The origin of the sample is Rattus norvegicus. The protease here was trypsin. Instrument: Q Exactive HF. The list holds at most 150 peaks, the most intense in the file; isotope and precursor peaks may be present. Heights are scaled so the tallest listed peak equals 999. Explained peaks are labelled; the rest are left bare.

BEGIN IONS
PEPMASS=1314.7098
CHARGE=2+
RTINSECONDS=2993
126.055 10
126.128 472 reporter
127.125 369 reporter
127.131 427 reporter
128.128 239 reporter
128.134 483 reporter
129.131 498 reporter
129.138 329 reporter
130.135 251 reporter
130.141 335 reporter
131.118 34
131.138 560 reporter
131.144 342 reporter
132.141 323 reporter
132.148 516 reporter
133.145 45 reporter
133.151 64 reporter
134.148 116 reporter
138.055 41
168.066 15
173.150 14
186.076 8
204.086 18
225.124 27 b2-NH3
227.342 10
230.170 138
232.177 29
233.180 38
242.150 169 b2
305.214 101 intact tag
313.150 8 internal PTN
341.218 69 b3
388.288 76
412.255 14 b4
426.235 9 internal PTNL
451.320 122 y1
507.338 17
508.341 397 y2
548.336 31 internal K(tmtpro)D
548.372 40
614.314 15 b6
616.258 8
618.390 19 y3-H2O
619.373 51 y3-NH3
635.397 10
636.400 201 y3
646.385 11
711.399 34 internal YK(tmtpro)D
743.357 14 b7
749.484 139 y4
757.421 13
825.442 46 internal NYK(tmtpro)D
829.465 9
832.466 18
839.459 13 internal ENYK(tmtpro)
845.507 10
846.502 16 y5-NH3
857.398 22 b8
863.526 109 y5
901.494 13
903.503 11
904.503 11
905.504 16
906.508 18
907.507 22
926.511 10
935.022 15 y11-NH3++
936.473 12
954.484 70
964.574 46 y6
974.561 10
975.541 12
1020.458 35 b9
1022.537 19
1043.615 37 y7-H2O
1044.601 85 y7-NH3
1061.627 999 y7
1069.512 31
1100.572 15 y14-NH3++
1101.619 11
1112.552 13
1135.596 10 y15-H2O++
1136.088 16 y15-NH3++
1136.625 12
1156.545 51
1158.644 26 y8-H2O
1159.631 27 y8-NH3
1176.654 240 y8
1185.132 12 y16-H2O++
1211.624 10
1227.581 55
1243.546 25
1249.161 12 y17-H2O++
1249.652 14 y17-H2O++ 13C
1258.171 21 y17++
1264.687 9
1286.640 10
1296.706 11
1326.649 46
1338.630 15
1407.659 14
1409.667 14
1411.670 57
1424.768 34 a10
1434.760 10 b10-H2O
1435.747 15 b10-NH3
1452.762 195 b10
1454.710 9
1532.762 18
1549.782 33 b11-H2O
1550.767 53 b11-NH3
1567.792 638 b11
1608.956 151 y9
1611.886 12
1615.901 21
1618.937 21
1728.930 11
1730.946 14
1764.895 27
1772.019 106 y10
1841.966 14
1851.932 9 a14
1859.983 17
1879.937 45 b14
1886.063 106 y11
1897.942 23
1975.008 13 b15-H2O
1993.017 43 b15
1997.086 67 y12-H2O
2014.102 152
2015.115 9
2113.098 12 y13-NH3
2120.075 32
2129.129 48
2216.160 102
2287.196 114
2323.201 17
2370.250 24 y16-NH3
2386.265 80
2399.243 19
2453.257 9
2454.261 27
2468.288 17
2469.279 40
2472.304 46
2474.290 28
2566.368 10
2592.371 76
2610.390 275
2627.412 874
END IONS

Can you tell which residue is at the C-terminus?
Lysine (K)

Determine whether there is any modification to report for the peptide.
Yes: a TMTpro tag on K10 and a TMTpro tag on K18.

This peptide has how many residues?
Number of residues: 18.

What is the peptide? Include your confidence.
1) LQVASDENYK(tmtpro)DPTNLQGK(tmtpro): confident

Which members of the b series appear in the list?
b2, b3, b4, b6, b7, b8, b9, b10, b11, b14 and b15.